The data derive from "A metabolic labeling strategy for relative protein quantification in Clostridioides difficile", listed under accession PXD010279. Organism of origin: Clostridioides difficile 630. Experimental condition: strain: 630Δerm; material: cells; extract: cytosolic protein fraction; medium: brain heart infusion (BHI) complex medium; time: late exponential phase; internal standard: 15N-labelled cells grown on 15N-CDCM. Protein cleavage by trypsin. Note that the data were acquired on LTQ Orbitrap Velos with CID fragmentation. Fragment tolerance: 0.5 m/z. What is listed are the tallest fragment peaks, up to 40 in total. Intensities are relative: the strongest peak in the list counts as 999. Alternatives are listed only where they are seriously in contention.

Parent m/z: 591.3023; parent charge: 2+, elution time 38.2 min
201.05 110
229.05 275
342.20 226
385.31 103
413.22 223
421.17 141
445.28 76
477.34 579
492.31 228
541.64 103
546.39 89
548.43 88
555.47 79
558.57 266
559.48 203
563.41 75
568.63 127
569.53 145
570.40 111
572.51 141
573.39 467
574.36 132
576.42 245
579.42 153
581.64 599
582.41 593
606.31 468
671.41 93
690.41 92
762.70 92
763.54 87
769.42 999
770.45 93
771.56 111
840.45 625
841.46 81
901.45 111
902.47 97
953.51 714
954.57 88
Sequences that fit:
1. VELAYNAM[Oxidation]VR [99%]
PTMs: oxidation on M8
Formula: C51H84N14O16S
Theoretical neutral mass: 1180.5910 Da
Cleavages seen: 6 of 9
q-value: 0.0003
Measured neutral mass: 1180.590 Da
Residues whose order the peaks leave open: V1-E2, M8-R10
Ions assigned: [(201.05, "a2"), (229.05, "b2"), (342.20, "b3"), (385.31, "a4 or y6^2"), (413.22, "b4"), (421.17, "y3"), (477.34, "y8^2"), (492.31, "y4"), (576.42, "b5"), (606.31, "y5"), (690.41, "b6"), (769.42, "y6"), (770.45, "y6+i"), (840.45, "y7"), (841.46, "y7+i"), (953.51, "y8"), (954.57, "y8+i")]